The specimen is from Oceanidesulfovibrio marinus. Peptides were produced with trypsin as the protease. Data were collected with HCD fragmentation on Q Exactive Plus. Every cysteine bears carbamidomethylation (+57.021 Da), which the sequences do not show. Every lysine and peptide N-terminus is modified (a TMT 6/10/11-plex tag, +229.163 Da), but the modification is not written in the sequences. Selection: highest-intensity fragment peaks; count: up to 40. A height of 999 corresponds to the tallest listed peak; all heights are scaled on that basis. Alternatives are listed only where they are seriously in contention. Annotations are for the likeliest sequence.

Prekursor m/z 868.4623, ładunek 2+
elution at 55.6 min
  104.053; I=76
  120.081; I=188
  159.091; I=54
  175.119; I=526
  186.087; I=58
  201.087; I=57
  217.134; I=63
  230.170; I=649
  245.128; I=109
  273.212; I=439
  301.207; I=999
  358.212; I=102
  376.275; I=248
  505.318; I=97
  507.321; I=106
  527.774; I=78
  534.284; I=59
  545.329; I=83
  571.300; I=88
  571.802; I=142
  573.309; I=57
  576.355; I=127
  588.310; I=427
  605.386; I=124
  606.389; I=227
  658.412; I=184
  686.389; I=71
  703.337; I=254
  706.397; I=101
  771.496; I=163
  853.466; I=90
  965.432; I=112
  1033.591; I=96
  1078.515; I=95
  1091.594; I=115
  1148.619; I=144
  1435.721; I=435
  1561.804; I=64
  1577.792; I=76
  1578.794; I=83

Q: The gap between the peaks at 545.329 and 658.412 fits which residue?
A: For a gap of 113.083, the match is leucine or isoleucine (L/I), with residue mass 113.084.

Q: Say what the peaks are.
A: imm(F) 120.081 | y1+ 175.119 | internal AN 186.087 | internal PF-CO 217.134 | whole tag 230.170 | internal PF 245.128 | a1+ 273.212 | b1+ 301.207 | internal PFL 358.212 | b3+ 545.329 | y5+ 588.310 | b4+ 658.412 | y6+ 703.337 | b5+ 771.496 | y8+ 965.432 | b7+ 1033.591 | y9+ 1078.515 | b8+ 1148.619 | y12+ 1435.721 | b12+ 1561.804

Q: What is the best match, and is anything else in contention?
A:
- APFLIFDDANLDR (confidence 99%)

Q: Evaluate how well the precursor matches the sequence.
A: The error is -2.5 ppm, given a calculated m/z of 868.4645.